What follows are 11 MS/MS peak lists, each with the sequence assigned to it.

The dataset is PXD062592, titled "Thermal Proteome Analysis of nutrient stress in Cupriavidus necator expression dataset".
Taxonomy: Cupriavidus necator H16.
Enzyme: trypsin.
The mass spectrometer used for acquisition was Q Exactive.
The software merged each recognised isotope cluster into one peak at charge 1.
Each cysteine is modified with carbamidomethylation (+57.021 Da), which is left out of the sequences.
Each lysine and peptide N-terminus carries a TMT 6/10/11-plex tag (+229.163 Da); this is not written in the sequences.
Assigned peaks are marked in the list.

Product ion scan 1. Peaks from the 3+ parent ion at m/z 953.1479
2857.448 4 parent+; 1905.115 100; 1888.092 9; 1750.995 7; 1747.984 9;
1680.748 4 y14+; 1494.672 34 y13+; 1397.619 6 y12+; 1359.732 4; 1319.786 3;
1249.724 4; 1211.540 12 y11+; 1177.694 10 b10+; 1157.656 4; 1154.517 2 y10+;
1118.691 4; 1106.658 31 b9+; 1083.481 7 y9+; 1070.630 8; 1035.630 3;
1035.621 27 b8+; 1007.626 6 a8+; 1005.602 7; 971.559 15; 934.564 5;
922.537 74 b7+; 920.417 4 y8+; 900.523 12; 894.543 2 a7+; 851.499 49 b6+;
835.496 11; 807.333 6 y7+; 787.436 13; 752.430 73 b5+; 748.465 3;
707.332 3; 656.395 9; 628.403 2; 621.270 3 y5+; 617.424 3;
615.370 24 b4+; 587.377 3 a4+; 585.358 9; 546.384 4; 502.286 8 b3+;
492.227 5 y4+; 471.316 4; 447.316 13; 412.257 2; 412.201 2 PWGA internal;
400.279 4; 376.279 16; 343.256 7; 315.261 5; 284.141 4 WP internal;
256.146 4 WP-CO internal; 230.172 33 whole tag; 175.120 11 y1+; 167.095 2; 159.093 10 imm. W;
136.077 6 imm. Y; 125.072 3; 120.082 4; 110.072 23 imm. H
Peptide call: GNTIHVAIAAWPWGAYLGEEGMER, 0.99
Elemental formula: C127[13C]4H194N33[15N]O36S | Precursor mass error: -0.1 ppm | Cleavages seen: 18 of 23 | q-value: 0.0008

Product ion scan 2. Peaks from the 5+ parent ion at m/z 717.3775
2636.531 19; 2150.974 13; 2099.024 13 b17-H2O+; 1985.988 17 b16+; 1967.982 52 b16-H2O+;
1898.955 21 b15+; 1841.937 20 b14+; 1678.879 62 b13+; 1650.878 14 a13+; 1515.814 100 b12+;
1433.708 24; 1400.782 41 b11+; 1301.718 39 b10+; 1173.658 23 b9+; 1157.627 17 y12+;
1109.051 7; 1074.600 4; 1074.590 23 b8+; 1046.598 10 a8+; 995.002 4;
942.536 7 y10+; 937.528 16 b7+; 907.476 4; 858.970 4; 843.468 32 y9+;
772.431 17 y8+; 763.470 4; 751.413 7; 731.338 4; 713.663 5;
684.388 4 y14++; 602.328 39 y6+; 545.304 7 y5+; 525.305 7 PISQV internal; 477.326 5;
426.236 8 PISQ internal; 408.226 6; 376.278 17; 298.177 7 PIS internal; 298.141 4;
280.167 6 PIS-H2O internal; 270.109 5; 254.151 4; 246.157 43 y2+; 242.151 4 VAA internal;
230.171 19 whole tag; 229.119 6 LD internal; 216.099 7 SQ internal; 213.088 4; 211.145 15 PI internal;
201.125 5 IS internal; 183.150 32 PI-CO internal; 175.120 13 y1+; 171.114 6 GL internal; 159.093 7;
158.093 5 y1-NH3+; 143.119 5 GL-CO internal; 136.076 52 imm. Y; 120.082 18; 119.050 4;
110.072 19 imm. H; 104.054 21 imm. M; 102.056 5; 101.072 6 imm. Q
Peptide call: AHTGLLDHVQVDYYGSMVPISQVAAVGLADAR, 0.99
Elemental formula: C156[13C]4H253N42[15N]O48S | Precursor mass error: +0.2 ppm | Cleavages seen: 19 of 31 | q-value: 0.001

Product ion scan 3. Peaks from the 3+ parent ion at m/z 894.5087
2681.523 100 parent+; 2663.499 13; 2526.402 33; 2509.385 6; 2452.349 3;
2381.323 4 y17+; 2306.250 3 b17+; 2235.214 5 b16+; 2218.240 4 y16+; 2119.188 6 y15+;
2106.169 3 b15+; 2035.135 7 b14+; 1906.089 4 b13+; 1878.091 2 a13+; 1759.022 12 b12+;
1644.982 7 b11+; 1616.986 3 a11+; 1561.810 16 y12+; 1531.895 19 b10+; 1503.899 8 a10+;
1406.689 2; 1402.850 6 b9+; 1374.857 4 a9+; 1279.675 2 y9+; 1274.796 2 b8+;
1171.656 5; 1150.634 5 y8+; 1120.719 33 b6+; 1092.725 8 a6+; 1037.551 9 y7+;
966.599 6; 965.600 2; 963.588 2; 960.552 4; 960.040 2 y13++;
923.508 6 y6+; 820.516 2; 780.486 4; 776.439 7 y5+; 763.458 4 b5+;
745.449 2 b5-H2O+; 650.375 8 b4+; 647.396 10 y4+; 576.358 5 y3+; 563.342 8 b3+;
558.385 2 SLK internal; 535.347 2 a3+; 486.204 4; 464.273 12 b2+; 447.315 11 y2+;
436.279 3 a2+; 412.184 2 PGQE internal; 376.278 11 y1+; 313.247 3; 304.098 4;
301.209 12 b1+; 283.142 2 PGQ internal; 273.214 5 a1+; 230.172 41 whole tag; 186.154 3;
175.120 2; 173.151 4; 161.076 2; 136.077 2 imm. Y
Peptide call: AYVSLKPGQEINFEAEAK, 0.99
Elemental formula: C114[13C]12H200N25[15N]3O35 | Precursor mass error: -0.1 ppm | Cleavages seen: 16 of 17 | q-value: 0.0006

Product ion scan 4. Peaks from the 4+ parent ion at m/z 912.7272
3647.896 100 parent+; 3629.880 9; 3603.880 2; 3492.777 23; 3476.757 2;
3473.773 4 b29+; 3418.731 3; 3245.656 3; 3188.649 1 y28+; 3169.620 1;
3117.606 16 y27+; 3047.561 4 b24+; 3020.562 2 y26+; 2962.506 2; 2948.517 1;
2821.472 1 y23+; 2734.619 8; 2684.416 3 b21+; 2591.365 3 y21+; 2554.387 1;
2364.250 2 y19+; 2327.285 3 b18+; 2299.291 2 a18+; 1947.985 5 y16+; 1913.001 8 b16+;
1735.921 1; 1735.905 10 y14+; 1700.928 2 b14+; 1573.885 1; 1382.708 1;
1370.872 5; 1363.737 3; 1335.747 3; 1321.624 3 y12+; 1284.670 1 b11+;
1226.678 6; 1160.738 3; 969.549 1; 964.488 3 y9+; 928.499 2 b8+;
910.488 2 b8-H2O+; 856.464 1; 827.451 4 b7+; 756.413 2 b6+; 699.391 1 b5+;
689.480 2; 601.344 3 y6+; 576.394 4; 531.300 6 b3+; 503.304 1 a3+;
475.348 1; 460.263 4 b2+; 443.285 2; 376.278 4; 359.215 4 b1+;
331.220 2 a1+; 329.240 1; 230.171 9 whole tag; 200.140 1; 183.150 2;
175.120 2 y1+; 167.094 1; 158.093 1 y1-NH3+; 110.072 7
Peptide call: ETAPAGATENLFLRPDGKPMEFSEAQIGGR, 0.99
Elemental formula: C154[13C]8H257N41[15N]2O50S | Precursor mass error: -0.6 ppm | Cleavages seen: 16 of 29 | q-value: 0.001

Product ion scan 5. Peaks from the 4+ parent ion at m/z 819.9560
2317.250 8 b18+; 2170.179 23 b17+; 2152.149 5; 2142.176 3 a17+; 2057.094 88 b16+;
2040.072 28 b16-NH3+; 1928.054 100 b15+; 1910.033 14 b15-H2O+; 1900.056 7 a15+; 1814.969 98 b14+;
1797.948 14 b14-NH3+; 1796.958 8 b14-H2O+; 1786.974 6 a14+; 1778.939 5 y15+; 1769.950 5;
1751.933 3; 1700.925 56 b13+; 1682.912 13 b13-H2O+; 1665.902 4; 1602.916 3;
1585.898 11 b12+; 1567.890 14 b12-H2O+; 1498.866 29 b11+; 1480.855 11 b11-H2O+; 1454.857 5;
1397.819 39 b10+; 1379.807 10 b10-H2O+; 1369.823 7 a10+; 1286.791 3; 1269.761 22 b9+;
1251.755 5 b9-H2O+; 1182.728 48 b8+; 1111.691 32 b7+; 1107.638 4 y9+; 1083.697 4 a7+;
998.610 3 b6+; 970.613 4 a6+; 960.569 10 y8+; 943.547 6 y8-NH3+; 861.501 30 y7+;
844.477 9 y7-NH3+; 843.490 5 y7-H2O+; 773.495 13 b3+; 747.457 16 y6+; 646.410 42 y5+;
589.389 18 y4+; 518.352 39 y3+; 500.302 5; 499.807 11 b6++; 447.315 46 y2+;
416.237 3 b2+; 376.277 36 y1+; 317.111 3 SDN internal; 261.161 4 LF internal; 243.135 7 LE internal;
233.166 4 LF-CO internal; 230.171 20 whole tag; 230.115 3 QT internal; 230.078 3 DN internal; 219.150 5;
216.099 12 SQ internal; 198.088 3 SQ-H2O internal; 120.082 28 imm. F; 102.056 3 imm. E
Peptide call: GEKPGAIASQTSDNLELFVNTGAAAK, 0.99
Elemental formula: C135[13C]12H241N34[15N]3O46 | Precursor mass error: -0.6 ppm | Cleavages seen: 22 of 25 | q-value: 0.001

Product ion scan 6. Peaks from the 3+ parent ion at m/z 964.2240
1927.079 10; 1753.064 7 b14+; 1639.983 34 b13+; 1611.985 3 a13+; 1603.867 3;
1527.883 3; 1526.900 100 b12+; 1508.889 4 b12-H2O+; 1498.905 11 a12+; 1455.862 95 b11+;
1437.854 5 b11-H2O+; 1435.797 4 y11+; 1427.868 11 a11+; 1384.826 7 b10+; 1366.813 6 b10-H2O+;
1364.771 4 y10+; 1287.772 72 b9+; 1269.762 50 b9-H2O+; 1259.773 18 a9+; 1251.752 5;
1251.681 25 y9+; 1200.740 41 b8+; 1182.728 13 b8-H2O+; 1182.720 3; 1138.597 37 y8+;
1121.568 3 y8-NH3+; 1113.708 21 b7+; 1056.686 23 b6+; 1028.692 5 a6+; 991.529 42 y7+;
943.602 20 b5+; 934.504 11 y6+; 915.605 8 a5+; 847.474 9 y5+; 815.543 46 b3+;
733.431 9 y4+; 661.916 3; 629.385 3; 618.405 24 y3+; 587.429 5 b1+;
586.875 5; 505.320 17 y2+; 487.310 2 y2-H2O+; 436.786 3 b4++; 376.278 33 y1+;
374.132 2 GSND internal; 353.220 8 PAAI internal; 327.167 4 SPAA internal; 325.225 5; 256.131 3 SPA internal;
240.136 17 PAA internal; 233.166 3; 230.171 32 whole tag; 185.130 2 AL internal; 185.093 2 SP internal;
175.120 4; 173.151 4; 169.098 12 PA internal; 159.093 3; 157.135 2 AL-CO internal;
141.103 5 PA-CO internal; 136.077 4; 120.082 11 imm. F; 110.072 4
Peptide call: KLDGALGSSPAAILFGSNDLEK, 0.99
Elemental formula: C121[13C]12H219N28[15N]3O39 | Precursor mass error: +2.8 ppm | Cleavages seen: 20 of 21 | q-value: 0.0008

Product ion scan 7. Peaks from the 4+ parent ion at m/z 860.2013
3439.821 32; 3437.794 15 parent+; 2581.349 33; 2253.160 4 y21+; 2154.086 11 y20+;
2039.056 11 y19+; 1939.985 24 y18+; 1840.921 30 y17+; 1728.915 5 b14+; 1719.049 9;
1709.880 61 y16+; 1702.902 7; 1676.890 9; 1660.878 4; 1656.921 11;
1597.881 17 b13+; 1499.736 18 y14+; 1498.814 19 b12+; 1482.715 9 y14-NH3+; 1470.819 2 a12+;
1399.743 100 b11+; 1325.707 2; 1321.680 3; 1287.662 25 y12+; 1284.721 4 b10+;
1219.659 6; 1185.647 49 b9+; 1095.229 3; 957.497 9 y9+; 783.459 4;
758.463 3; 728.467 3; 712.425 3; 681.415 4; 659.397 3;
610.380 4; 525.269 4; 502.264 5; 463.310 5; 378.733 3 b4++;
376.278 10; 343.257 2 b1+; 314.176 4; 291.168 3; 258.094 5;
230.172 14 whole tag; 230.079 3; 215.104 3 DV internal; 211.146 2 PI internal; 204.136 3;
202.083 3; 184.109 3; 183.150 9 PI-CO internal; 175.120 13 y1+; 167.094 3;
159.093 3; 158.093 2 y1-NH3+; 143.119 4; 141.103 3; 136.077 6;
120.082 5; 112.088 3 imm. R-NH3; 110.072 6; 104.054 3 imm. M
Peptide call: IRQEVSAGDVDVVMPIPDSSRPAAMQVANR, 0.90
Elemental formula: C142[13C]4H246N43[15N]O47S2 | Precursor mass error: +0.1 ppm | Cleavages seen: 12 of 29 | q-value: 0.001

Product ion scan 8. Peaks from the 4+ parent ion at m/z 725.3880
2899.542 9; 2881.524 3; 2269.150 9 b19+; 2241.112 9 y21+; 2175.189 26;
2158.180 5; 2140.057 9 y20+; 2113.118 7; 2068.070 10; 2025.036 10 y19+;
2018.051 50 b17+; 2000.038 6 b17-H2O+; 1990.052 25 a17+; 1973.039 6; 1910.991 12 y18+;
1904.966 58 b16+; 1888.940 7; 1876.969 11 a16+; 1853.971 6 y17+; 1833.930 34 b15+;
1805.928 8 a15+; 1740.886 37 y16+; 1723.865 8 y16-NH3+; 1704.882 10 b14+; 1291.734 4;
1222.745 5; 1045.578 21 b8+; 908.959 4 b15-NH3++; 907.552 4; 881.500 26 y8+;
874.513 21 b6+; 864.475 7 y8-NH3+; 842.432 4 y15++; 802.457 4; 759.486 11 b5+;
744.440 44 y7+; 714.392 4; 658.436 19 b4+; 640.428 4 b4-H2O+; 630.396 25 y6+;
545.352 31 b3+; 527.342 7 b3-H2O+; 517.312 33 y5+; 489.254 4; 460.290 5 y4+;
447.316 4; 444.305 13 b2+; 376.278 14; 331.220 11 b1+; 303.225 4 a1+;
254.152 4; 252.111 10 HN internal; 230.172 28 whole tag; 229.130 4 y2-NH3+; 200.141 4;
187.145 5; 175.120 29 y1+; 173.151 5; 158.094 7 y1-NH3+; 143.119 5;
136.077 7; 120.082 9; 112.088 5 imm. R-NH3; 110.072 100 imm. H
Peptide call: TLTITDNGIGMSRDEAIHNLGTIAR, 0.99
Elemental formula: C119[13C]4H209N36[15N]O41S | Precursor mass error: -0.1 ppm | Cleavages seen: 19 of 24 | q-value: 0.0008

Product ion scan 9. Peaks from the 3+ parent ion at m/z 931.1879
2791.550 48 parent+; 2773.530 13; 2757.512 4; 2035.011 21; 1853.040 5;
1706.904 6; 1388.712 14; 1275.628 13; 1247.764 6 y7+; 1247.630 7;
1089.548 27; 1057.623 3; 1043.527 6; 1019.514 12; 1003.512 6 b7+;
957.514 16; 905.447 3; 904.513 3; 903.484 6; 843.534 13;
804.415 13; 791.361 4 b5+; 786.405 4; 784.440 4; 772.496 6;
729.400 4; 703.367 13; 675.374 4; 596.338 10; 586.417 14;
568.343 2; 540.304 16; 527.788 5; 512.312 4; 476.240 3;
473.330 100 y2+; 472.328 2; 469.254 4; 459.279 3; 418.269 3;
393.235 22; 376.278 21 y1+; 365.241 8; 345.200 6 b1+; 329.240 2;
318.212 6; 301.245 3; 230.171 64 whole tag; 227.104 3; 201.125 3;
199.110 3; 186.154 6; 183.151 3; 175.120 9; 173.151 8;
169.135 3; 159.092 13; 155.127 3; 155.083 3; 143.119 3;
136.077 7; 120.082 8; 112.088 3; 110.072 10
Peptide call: DM[Oxidation]QNGIVLAIEDMNATKPK, 0.90
Elemental formula: C112[13C]12H210N27[15N]3O37S2 | Precursor mass error: +6.8 ppm | Cleavages seen: 6 of 18 | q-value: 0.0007

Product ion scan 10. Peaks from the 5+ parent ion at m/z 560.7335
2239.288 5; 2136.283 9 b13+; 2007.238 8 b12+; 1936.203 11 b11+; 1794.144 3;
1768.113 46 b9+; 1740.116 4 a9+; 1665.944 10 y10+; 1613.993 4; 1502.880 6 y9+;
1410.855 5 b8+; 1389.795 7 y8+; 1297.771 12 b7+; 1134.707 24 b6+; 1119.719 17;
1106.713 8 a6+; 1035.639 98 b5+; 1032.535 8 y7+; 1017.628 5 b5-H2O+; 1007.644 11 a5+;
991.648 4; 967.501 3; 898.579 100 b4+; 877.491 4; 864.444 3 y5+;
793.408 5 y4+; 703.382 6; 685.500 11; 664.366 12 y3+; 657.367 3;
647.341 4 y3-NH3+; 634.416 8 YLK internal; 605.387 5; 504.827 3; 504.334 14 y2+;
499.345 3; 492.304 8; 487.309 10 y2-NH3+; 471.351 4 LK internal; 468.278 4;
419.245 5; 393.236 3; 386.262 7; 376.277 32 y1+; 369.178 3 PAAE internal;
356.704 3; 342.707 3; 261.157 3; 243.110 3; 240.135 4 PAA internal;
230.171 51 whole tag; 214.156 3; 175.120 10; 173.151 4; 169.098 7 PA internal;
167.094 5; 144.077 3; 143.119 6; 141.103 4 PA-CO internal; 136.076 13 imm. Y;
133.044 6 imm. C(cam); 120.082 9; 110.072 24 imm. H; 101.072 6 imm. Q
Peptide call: VKPDHVYLKPAAECQK, 0.99
Elemental formula: C116[13C]16H215N27[15N]4O32S | Precursor mass error: +0.8 ppm | Cleavages seen: 11 of 15 | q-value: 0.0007

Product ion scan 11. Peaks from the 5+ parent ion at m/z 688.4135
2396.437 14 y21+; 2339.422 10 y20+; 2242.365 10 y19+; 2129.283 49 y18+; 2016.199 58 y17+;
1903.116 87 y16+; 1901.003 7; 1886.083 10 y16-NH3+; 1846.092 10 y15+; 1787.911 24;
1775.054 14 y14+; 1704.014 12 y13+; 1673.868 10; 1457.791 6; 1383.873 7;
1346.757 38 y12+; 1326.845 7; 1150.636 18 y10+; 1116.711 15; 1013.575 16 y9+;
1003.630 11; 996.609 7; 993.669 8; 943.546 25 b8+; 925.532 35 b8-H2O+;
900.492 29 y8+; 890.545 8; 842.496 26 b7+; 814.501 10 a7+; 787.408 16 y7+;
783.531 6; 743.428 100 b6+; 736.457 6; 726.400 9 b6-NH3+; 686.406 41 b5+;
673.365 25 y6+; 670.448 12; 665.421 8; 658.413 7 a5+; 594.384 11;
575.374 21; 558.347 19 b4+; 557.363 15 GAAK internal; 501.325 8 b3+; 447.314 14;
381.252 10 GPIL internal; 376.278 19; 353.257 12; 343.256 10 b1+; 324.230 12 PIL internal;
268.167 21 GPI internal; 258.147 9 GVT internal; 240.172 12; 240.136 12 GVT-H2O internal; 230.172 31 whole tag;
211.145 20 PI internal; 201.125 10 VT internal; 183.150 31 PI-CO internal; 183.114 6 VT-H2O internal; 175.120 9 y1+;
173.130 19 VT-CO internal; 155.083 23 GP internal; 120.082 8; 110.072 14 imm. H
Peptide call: ITGGQGVTVGPILLGAAKPVHILNPQATTR, 0.99
Elemental formula: C149[13C]8H267N41[15N]2O42 | Precursor mass error: +0.7 ppm | Cleavages seen: 23 of 29 | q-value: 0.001